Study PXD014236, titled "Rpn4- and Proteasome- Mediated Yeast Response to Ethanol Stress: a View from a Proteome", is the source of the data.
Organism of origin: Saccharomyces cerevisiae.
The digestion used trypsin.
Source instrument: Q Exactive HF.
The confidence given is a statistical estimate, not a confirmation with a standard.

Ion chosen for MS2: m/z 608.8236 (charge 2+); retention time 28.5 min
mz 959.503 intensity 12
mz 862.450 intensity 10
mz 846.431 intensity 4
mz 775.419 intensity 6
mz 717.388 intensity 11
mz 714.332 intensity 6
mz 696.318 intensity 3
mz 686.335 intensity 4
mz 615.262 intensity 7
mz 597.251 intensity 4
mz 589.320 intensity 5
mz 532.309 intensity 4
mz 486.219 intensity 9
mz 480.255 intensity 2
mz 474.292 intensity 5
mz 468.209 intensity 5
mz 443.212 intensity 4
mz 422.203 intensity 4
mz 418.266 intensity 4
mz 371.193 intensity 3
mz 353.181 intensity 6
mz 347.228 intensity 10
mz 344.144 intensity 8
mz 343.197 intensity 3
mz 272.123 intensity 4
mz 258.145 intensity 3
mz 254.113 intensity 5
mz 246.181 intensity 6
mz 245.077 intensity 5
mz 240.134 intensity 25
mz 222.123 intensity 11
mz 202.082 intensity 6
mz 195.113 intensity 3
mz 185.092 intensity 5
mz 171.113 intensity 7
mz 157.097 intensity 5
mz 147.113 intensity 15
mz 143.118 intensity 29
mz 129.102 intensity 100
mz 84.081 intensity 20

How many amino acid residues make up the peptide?
Length: 11 residues.

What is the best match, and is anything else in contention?
EKPSSVDEVVK (confident, 99%)

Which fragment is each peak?
imm. K-NH3: 84.081
y1-H2O: 129.102
y1: 147.113
b2-H2O: 240.134
y2: 246.181
internal PSS-H2O: 254.113
b2: 258.145
internal PSS: 272.123
internal VDE: 344.144
internal PSSV: 371.193
internal VDEV: 443.212
y4: 474.292
y9 2+: 480.255
internal PSSVD: 486.219
y5: 589.320
internal PSSVDE: 615.262
y7: 775.419
y8: 862.450
y9: 959.503